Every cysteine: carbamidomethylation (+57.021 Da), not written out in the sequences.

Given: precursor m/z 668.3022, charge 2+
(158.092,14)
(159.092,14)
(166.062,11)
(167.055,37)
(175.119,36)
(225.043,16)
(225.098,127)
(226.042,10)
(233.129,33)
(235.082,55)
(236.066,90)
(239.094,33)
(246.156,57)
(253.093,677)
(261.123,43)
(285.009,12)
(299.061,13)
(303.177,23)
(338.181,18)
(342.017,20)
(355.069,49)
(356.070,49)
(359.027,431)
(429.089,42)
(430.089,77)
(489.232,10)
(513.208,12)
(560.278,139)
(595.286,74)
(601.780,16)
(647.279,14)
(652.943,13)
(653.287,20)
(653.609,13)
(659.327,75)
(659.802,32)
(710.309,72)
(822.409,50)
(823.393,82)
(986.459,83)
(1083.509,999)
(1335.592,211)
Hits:
* DHPYIDYEAGR	confident
PTMs: none; Matched intensity: 66%; Bonds covered: 7 of 10; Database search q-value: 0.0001; Species: Caenorhabditis elegans
Interpreted peaks:
mz,ion
158.092,y1-17
175.119,y1
225.098,a2
233.129,internal PY-28
235.082,b2-18
253.093,b2
261.123,internal PY
303.177,y3
489.232,internal PYID
513.208,b4
595.286,y5
601.780,y10-18^2+
710.309,y6
823.393,y7
986.459,y8
1083.509,y9
1335.592,parent

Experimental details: The analysed material came from Caenorhabditis elegans. Sample conditions: material: whole worm lysate, RNA bait pulldown; time: gravid adult; medium: NGM plates with E. coli HB101. The digestion used trypsin. Instrument = Q Exactive. Fragments with a clear isotope pattern were recalculated as singly charged ions.